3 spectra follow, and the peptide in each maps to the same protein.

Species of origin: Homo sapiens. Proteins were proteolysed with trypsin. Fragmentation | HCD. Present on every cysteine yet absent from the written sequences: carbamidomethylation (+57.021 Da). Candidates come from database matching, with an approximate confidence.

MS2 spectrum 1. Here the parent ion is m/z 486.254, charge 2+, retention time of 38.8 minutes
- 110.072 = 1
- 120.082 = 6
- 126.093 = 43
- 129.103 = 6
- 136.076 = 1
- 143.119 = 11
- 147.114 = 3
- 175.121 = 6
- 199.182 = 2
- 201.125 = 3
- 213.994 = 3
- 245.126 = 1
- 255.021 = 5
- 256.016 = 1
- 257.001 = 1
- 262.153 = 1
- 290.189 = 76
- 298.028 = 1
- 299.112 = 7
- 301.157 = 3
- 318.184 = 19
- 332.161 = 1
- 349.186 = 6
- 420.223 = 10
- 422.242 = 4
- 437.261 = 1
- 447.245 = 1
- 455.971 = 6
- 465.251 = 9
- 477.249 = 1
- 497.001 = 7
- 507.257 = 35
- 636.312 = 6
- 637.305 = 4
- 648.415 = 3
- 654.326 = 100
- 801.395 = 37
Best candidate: [Acetyl]-KFFSASSR
Probability correct: 99%
Ion assignments: 654.326 y6; 290.189 a2; 801.395 y7; 507.257 y5; 318.184 b2; 143.119 a1; 420.223 y4; 465.251 b3; 120.082 imm F; 175.121 y1; 636.312 y6-H2O; 349.186 y3; 637.305 y6-NH3; 301.157 b2-NH3; 245.126 y2-NH3; 447.245 b3-H2O; 477.249 parent-H2O²⁺; 437.261 a3; 332.161 y3-NH3; 262.153 y2

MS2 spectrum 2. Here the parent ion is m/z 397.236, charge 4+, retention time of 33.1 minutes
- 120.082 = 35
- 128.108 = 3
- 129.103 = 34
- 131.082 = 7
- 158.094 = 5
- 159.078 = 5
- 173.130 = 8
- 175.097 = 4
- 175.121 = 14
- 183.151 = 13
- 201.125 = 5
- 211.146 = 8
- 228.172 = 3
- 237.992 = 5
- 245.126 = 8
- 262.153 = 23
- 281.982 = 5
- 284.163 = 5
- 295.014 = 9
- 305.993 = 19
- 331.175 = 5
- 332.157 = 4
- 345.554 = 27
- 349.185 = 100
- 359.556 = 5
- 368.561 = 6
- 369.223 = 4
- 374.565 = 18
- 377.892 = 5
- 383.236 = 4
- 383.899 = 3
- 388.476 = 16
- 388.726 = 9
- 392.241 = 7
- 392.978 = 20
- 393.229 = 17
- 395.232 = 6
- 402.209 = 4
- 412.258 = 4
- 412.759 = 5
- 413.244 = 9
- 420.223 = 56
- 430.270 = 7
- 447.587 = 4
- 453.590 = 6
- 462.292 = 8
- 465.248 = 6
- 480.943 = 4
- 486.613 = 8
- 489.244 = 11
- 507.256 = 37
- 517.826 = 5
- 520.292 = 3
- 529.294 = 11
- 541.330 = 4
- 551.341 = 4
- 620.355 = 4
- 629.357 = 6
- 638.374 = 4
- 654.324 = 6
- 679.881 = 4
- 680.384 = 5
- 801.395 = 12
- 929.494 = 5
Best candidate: KVTTVKKFFSASSR
Probability correct: 99%
Ion assignments: 349.185 y3; 420.223 y4; 507.256 y5; 120.082 imm F; 262.153 y2; 392.978 parent-NH3⁴⁺; 393.229 parent-NH3⁴⁺ 13C; 175.121 y1; 801.395 y7; 489.244 y5-H2O; 529.294 y9²⁺; 486.613 y13³⁺; 245.126 y2-NH3; 211.146 b2-NH3; 173.130 internal-VT-CO; 430.270 b4; 131.082 internal-SA-CO; 453.590 y12³⁺; 629.357 y11²⁺; 654.324 y6; 465.248 y8²⁺; 929.494 y8; 680.384 y12²⁺ 13C; 159.078 internal-SA; 158.094 y1-NH3; 201.125 internal-VT; 331.175 y3-H2O; 402.209 y4-H2O; 679.881 y12²⁺; 332.157 y3-NH3; 175.097 y3²⁺; 620.355 y11-H2O²⁺; 551.341 internal-KKFF; 412.258 b4-H2O; 228.172 b2; 520.292 y9-H2O²⁺

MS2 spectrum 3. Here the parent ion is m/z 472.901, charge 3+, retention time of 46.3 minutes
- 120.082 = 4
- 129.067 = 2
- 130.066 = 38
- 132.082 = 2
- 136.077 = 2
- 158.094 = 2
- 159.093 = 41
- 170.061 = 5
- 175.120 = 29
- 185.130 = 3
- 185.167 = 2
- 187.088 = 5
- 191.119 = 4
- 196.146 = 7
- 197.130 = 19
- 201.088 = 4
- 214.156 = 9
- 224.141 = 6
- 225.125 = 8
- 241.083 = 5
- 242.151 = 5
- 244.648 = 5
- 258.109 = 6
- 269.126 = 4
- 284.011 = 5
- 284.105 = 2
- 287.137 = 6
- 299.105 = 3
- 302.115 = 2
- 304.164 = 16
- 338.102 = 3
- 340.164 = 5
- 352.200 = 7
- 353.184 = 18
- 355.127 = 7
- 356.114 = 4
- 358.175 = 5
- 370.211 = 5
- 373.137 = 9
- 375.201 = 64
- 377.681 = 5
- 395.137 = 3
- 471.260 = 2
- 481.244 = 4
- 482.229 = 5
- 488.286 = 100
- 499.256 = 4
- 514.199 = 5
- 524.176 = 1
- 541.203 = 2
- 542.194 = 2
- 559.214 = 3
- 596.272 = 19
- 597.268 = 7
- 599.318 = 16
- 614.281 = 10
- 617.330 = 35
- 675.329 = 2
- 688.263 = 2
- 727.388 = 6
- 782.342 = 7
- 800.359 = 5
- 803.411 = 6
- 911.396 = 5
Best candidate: QIQEDWELAER
Probability correct: 99%
Ion assignments: 488.286 y4; 375.201 y3; 159.093 imm W; 617.330 y5; 175.120 y1; 596.272 b5-H2O; 353.184 b3-NH3; 304.164 y2; 599.318 y5-H2O; 614.281 b5; 373.137 internal-QED; 214.156 a2; 225.125 b2-NH3; 355.127 internal-QED-H2O; 352.200 b3-H2O; 258.109 internal-QE; 224.141 b2-H2O; 287.137 y2-NH3; 803.411 y6; 358.175 y3-NH3; 800.359 b6; 482.229 b4-NH3; 244.648 y4²⁺; 242.151 b2; 911.396 b7-H2O; 370.211 b3; 201.088 internal-AE; 481.244 b4-H2O; 499.256 b4; 185.130 internal-LA; 471.260 y4-NH3; 158.094 y1-NH3; 302.115 internal-DW

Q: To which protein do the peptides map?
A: Rab5 GDP/GTP exchange factor (RABGEF1, Q9UJ41).

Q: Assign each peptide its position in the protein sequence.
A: QIQEDWELAER (50-60), KVTTVKKFFSASSR (97-110), KFFSASSR (103-110).

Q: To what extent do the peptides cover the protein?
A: Covered residues: 25/491 (5%).